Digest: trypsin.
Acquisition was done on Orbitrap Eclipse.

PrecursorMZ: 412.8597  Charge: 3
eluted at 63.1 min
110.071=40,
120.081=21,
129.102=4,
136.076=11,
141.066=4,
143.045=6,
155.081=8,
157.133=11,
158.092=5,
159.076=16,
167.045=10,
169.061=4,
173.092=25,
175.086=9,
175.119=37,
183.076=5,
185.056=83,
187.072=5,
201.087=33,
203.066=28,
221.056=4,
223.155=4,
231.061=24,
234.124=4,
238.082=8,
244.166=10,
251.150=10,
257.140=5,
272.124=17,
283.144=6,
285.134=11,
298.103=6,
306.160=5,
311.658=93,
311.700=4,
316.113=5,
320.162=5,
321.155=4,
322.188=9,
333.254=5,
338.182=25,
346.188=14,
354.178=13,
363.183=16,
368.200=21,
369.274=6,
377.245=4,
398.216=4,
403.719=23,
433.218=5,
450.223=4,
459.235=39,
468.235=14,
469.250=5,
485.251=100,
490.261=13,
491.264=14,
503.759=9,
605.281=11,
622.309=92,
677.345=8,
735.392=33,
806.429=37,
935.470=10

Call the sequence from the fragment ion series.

Precursor neutral mass is 1235.557 Da (m/z 412.8597, charge state 3+).

Here is the y series, read from the C-terminus and starting from water plus a proton (19.018):
y1 175.119: +156.101 = R
y2 338.182: +163.063 = Y
y3 485.251: +147.069 = F
y4 622.309: +137.058 = H
y5 735.392: +113.083 = L/I
y6 806.429: +71.037 = A
y7 935.470: +129.041 = E
From: last y ion; to: whole peptide (MH+); difference: 301.09 = maybe D + W; order not shown

The steps fix [gap 301.09]EALHFYR, where a mass stands for residues that they leave open. Read L as L or I.

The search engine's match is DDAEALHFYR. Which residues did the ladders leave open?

301.09: DDA, 301.091 by calculation
Peptide mass: 1235.557 Da (calculated).

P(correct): 99%
Ion assignments:
| m/z | ion |
|---|---|
| 485.251 | y3 |
| 311.658 | y4++ |
| 622.309 | y4 |
| 110.071 | imm(H) |
| 459.235 | y7-H2O++ |
| 175.119 | y1 |
| 806.429 | y6 |
| 735.392 | y5 |
| 201.087 | internal AE |
| 203.066 | a2 |
| 338.182 | y2 |
| 173.092 | internal AE-CO |
| 231.061 | b2 |
| 403.719 | y6++ |
| 120.081 | imm(F) |
| 368.200 | y5++ |
| 272.124 | internal AEA |
| 159.076 | internal DA-CO |
| 468.235 | y7++ |
| 605.281 | y4-NH3 |
| 136.076 | imm(Y) |
| 285.134 | internal HF |
| 251.150 | internal LH |
| 935.470 | y7 |
| 503.759 | y8++ |
| 322.188 | internal ALH |
| 298.103 | internal DAE-H2O |
| 187.072 | internal DA |
| 158.092 | y1-NH3 |
| 183.076 | internal AE-H2O |
| 257.140 | internal HF-CO |
| 316.113 | internal DAE |
| 321.155 | y2-NH3 |
| 223.155 | internal LH-CO |
| 398.216 | internal LHF |